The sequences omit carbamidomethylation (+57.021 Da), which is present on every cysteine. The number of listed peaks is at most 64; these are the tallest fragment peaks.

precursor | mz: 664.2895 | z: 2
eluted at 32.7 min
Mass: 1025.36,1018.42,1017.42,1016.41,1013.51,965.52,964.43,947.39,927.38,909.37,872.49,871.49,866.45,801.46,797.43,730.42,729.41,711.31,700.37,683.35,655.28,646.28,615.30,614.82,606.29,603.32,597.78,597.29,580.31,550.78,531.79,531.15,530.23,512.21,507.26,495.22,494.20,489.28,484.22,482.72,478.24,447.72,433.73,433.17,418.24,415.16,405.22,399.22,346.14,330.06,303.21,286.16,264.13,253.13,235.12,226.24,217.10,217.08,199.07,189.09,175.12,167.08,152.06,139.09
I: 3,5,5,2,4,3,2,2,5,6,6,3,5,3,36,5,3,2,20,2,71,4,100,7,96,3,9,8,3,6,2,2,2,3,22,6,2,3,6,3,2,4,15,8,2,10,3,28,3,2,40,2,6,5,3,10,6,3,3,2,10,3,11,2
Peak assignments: 175.12 (y1); 189.09 (a2); 199.07 (b2-18); 217.08 (b2); 303.21 (y2); 346.14 (b3-18); 399.22 (y7(2+)); 418.24 (y3); 433.17 (b4-98); 433.73 (y8-98(2+)); 482.72 (y8(2+)); 489.28 (y4); 495.22 (PPNAD internal); 507.26 (y9-98(2+)); 530.23 (b5-98); 531.15 (b4); 550.78 (y10-98(2+)); 603.32 (y5); 615.30 (precursor-98(2+)); 655.28 (precursor-18(2+)); 683.35 (y6-17); 700.37 (y6); 797.43 (y7); 866.45 (y8-98); 927.38 (b9-98); 964.43 (y8); 1013.51 (y9-98); 1025.36 (b9)
Candidate: ESFS[Phospho]PPNADKR
Confidence in the match: almost certain
Modifications: phosphorylation on S4; Formula: C53H83N16O22P; Calculated mass: 1326.5605 Da; Mass error: +2.9 ppm; Bonds covered: 9 of 10; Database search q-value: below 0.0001; Stretches of unproven order: E1-S2

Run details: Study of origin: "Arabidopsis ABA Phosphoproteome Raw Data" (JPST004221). Origin (species): Arabidopsis thaliana. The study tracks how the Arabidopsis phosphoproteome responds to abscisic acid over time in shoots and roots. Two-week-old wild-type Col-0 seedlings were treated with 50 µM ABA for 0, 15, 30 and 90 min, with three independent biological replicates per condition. Sample conditions: strain: Col-0; genotype: wild type; material: shoot; treatment: abscisic acid (ABA); dose: 50 µM; time: 90 min; extract: phosphopeptide enrichment (HAMMOC). Protein digestion was performed with trypsin. Instrument used: Q Exactive. Fragmentation used: HCD.